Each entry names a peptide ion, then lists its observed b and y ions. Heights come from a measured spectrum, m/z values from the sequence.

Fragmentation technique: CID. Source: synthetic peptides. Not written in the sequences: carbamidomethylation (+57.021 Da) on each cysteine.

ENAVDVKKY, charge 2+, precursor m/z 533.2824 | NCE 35
[
182.081: 0.333 (y1)
244.093: 0.111 (b2)
269.173: 0.111 (y4++)
310.176: 0.556 (y2)
315.130: 0.222 (b3)
411.740: 0.111 (y7++)
438.271: 0.333 (y3)
442.745: 0.889 (b8++)
468.761: 0.444 (y8++)
537.340: 0.333 (y4)
652.366: 1.000 (y5)
751.435: 0.444 (y6)
822.472: 0.333 (y7)
884.484: 0.333 (b8)
]

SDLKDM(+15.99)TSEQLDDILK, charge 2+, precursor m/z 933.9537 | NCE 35
[
373.281: 0.050 (y3)
488.308: 0.100 (y4)
559.272: 0.060 (b5)
603.335: 0.050 (y5)
706.308: 0.030 (b6)
716.419: 0.060 (y6)
747.817: 0.030 (b13++)
776.382: 0.100 (y13++)
804.359: 0.020 (b14++)
807.355: 0.030 (b7)
832.924: 1.000 (y14++)
844.477: 0.070 (y7)
860.901: 0.020 (b15++)
890.438: 0.010 (y15++)
894.387: 0.030 (b8)
973.520: 0.060 (y8)
1023.430: 0.040 (b9)
1060.552: 0.130 (y9)
1151.489: 0.030 (b10)
1161.600: 0.120 (y10)
1264.573: 0.030 (b11)
1308.635: 0.090 (y11)
1379.599: 0.090 (b12)
1423.662: 0.200 (y12)
1494.626: 0.060 (b13)
1607.710: 0.040 (b14)
1720.795: 0.030 (b15)
]

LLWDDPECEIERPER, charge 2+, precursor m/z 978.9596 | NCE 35
[
401.214: 0.040 (y3)
544.761: 0.060 (y8++)
557.315: 0.050 (y4)
643.309: 0.010 (b5)
657.809: 1.000 (y10++)
715.322: 0.170 (y11++)
772.836: 0.010 (y12++)
799.442: 0.010 (y6)
1088.515: 0.020 (y8)
1158.477: 0.020 (b9)
1314.611: 0.040 (y10)
1400.604: 0.010 (b11)
1556.705: 0.010 (b12)
1782.800: 0.020 (b14)
]

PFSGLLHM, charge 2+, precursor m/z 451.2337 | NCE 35
[
150.058: 0.020 (y1)
245.128: 0.290 (b2)
287.117: 0.130 (y2)
332.160: 0.090 (b3)
376.708: 0.560 (b7++)
389.182: 0.010 (b4)
400.201: 0.070 (y3)
502.266: 0.050 (b5)
513.285: 0.020 (y4)
570.307: 0.130 (y5)
615.350: 0.120 (b6)
657.339: 1.000 (y6)
752.409: 0.050 (b7)
804.407: 0.160 (y7)
]

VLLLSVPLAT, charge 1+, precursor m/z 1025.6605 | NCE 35
[
326.244: 0.020 (b3)
439.328: 0.020 (b4)
500.308: 1.000 (y5)
526.360: 0.060 (b5)
587.340: 0.260 (y6)
625.428: 0.020 (b6)
700.424: 0.080 (y7)
722.481: 0.040 (b7)
813.508: 0.130 (y8)
926.592: 0.140 (y9)
]

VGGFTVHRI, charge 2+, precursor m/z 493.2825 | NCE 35
[
157.097: 0.020 (b2)
214.119: 0.070 (b3)
262.669: 0.030 (y4++)
288.203: 0.240 (y2)
313.193: 0.050 (y5++)
349.685: 0.030 (b7++)
361.187: 0.050 (b4)
386.727: 0.090 (y6++)
415.238: 0.510 (y7++)
425.262: 0.500 (y3)
427.735: 0.410 (b8++)
443.748: 1.000 (y8++)
462.235: 0.100 (b5)
524.330: 0.410 (y4)
561.303: 0.040 (b6)
625.378: 0.630 (y5)
698.362: 0.160 (b7)
772.446: 0.050 (y6)
829.468: 0.080 (y7)
854.463: 0.020 (b8)
886.489: 0.090 (y8)
]

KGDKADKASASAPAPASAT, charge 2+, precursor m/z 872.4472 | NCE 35
[
301.151: 0.040 (b3)
429.246: 0.050 (b4)
446.225: 0.450 (y5)
486.759: 0.020 (b10++)
500.283: 0.020 (b5)
517.262: 0.030 (y6)
565.794: 0.030 (b12++)
614.314: 0.440 (y7)
615.310: 0.380 (b6)
649.839: 0.150 (b14++)
685.352: 0.160 (y8)
698.365: 0.060 (b15++)
722.376: 0.040 (y16++)
733.884: 0.320 (b16++)
743.405: 0.110 (b7)
772.384: 0.070 (y9)
777.400: 0.310 (b17++)
779.889: 0.030 (y17++)
808.400: 0.170 (y18++)
812.918: 1.000 (b18++)
814.442: 0.310 (b8)
843.421: 0.040 (y10)
901.474: 0.080 (b9)
930.453: 0.050 (y11)
972.511: 0.160 (b10)
1001.490: 0.040 (y12)
1059.543: 0.170 (b11)
1129.585: 0.180 (y13)
1130.580: 0.830 (b12)
1227.633: 0.040 (b13)
1244.612: 0.030 (y14)
1298.670: 0.690 (b14)
1315.649: 0.040 (y15)
1443.744: 0.060 (y16)
]

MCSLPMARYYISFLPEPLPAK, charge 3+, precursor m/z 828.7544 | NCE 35
[
292.078: 0.010 (b2)
315.203: 0.050 (y3)
376.221: 0.040 (y7++)
379.110: 0.010 (b3)
474.217: 0.020 (b8++)
492.194: 0.020 (b4)
525.340: 0.040 (y5)
606.355: 0.010 (y11++)
637.280: 0.070 (b10++)
654.382: 0.020 (y6)
693.822: 0.090 (b11++)
720.288: 0.010 (b6)
737.338: 0.100 (b12++)
751.435: 1.000 (y7)
791.325: 0.020 (b7)
810.872: 0.260 (b13++)
847.469: 0.020 (y14++)
864.519: 0.180 (y8)
867.414: 0.450 (b14++)
948.508: 0.050 (y16++)
980.462: 0.030 (b16++)
997.034: 0.310 (y17++)
1011.587: 0.070 (y9)
1053.576: 0.030 (y18++)
1085.530: 0.130 (b18++)
1097.092: 0.200 (y19++)
1098.619: 0.190 (y10)
1169.575: 0.020 (b20++)
1177.108: 0.030 (y20++)
1211.703: 0.030 (y11)
1273.553: 0.030 (b10)
1386.637: 0.030 (b11)
1620.737: 0.020 (b13)
1733.821: 0.010 (b14)
]

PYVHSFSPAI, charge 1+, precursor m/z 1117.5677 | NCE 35
[
497.251: 0.070 (b4)
584.283: 0.090 (b5)
731.351: 0.180 (b6)
758.383: 0.260 (y7)
818.383: 1.000 (b7)
857.452: 0.070 (y8)
915.436: 0.070 (b8)
986.473: 0.430 (b9)
]

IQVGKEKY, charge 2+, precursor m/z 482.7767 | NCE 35
[
182.081: 0.110 (y1)
242.150: 0.550 (b2)
284.160: 0.040 (y4++)
310.176: 0.060 (y2)
341.218: 0.110 (b3)
362.205: 0.020 (y6++)
392.240: 0.190 (b7++)
398.240: 0.020 (b4)
426.235: 0.140 (y7++)
439.219: 0.080 (y3)
526.335: 0.020 (b5)
567.314: 0.020 (y4)
624.335: 0.360 (y5)
655.377: 0.070 (b6)
723.404: 1.000 (y6)
783.472: 0.140 (b7)
851.462: 0.040 (y7)
]

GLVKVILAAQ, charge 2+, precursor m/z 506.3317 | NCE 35
[
147.076: 0.160 (y1)
171.113: 0.020 (b2)
218.114: 0.340 (y2)
270.181: 0.030 (b3)
289.151: 0.420 (y3)
397.779: 0.060 (b8++)
398.276: 0.040 (b4)
402.235: 0.670 (y4)
421.279: 0.070 (y8++)
433.297: 0.160 (b9++)
477.821: 0.250 (y9++)
497.345: 0.620 (b5)
515.319: 0.120 (y5)
610.429: 0.720 (b6)
614.387: 0.080 (y6)
723.513: 0.910 (b7)
742.482: 0.050 (y7)
794.550: 0.840 (b8)
841.551: 0.050 (y8)
865.587: 1.000 (b9)
]

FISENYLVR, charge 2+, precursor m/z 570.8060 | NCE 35
[
175.119: 0.030 (y1)
261.160: 0.170 (b2)
274.187: 0.040 (y2)
348.192: 0.020 (b3)
387.271: 0.040 (y3)
440.730: 0.030 (y7++)
477.234: 0.010 (b4)
497.272: 0.020 (y8++)
550.335: 0.040 (y4)
591.277: 0.010 (b5)
664.378: 0.070 (y5)
793.420: 0.050 (y6)
867.425: 0.020 (b7)
880.452: 1.000 (y7)
966.493: 0.050 (b8)
993.536: 0.020 (y8)
]

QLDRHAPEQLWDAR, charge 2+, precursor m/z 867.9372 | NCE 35
[
246.156: 0.212 (y2)
513.278: 0.061 (b4)
650.337: 0.030 (b5)
660.346: 0.030 (y5)
689.852: 1.000 (y11++)
721.374: 0.091 (b6)
747.366: 0.091 (y12++)
788.405: 0.182 (y6)
947.469: 0.151 (b8)
1014.500: 0.182 (y8)
1085.537: 0.091 (y9)
1222.596: 0.212 (y10)
1489.718: 0.788 (b12)
1560.755: 0.030 (b13)
]